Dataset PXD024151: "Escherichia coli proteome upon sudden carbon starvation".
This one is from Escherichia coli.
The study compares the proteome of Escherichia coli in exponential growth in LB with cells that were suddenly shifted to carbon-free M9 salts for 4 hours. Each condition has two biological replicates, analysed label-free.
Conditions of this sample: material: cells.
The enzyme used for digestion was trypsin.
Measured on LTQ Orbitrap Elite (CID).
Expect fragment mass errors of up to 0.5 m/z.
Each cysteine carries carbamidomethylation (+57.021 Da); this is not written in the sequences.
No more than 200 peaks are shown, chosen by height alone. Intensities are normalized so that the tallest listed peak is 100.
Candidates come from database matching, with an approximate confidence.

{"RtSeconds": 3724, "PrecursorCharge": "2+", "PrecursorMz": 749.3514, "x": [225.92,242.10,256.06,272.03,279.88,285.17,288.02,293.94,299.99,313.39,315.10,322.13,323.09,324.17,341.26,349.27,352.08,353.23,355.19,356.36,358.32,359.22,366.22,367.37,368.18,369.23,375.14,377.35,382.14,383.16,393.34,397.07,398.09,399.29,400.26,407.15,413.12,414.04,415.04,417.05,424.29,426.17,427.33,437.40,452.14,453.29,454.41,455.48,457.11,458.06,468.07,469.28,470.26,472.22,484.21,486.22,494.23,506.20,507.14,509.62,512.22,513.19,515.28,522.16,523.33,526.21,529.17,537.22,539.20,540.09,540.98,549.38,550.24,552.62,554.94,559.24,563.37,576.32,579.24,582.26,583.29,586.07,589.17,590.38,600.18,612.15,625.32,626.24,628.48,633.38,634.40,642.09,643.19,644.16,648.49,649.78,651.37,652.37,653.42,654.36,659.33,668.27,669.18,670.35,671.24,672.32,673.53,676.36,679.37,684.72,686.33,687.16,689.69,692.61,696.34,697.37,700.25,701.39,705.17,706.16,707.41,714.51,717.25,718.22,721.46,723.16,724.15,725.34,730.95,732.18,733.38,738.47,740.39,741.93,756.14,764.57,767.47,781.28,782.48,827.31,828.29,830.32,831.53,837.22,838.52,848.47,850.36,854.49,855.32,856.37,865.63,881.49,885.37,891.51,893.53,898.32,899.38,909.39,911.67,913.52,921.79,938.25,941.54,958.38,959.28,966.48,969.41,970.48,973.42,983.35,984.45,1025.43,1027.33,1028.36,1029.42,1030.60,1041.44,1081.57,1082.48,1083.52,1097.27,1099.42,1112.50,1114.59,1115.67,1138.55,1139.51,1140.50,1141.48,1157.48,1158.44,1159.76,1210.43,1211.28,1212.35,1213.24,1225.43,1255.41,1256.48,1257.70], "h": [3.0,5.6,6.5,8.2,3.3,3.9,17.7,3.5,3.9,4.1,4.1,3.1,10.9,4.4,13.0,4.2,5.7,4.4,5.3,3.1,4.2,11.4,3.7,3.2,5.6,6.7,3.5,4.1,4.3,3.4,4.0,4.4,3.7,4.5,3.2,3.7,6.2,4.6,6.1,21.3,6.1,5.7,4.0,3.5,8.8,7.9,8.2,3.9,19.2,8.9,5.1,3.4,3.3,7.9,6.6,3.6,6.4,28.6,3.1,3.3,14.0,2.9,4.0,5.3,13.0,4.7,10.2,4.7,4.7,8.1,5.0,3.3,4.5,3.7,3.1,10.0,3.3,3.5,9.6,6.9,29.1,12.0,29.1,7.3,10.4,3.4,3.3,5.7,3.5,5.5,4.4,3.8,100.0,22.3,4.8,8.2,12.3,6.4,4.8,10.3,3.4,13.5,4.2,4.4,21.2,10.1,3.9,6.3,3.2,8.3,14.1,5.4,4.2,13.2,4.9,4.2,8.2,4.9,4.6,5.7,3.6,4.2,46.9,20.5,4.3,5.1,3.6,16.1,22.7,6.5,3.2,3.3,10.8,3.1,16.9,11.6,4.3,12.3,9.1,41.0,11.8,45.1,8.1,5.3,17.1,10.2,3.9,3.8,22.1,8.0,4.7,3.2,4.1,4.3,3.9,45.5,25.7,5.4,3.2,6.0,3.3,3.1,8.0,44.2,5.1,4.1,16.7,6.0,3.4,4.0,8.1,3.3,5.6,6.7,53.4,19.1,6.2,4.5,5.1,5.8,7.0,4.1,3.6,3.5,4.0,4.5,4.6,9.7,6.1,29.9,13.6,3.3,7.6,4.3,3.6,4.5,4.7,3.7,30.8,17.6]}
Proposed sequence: VGEENAAALGEYM[Oxidation]K
How sure: confident, 99%
Alternatives: -
Formula: C63H100N16O24S | Error: +4.4 ppm | Backbone bonds with an ion: 8 of 13 | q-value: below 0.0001 | Protein match: Low specificity L-threonine aldolase (ltaE, P58319) | Residues: 282-295 | Precursor neutral mass: 1496.688 Da | Residues the ladder does not order: V1-E4, Y12-K14
What each peak is:
397.07: b(4)-H2O
415.04: b(4)
457.11: y(3)
529.17: b(5)
582.26: b(6)-H2O
586.07: y(4)
600.18: b(6)
643.19: y(5)
644.16: y(5) M+1
671.24: b(7)
672.32: b(7) M+1
740.39: parent-H2O++
756.14: y(6)
827.31: y(7)
828.29: y(7) M+1
855.32: b(9)
856.37: b(9) M+1
898.32: y(8)
899.38: y(8) M+1
969.41: y(9)
970.48: y(9) M+1
1041.44: b(11)
1083.52: y(10)